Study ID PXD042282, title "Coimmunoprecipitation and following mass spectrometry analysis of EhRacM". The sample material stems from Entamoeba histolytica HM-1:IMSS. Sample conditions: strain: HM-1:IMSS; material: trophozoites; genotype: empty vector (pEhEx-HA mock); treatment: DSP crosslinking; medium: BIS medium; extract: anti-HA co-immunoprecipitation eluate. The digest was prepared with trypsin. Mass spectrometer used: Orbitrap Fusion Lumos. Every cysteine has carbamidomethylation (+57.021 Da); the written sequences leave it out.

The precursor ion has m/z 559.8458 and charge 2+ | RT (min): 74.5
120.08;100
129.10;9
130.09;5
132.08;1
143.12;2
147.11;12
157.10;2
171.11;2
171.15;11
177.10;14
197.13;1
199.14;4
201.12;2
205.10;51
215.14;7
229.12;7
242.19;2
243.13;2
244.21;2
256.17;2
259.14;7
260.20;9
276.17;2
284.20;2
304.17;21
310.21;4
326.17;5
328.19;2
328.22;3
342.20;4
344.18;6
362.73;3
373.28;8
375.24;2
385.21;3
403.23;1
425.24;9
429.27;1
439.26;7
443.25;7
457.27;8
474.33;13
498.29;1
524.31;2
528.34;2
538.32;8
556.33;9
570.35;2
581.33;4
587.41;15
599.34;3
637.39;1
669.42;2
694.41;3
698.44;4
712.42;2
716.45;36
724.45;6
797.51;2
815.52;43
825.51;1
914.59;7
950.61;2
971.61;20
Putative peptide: FGVVEITLIK
Match confidence: 99%
Mods: none | Elemental formula: C54H91N11O14 | Monoisotopic mass: 1117.6747 Da | Precursor error: +2.1 ppm | Explained intensity: 84% | Protein match: Enhancer binding protein-1 (EHI_121780, C4M5C4) | Position in protein: 136-145 | Organism: Entamoeba histolytica | Stretches of unproven order: none
Peak annotations: imm F 120.08, y1-H2O 129.10, y1-NH3 130.09, y1 147.11, int GV 157.10, int VV-CO 171.15, a2 177.10, int IT-H2O 197.13, int VV 199.14, int VE-CO 201.12, b2 205.10, int IT 215.14, int VE 229.12, y2-H2O 242.19, int EI 243.13, int GVV 256.17, y2 260.20, a3 276.17, b3 304.17, int ITL-H2O 310.21, int EIT-H2O 326.17, int VVE 328.19, int ITL 328.22, int VEI 342.20, int EIT 344.18, y3 373.28, a4 375.24, int GVVE 385.21, b4 403.23, int VEIT 443.25, int EITL 457.27, y4 474.33, y5 587.41, y6-H2O 698.44, y6 716.45, y7-H2O 797.51, y7 815.52, y8 914.59, y9 971.61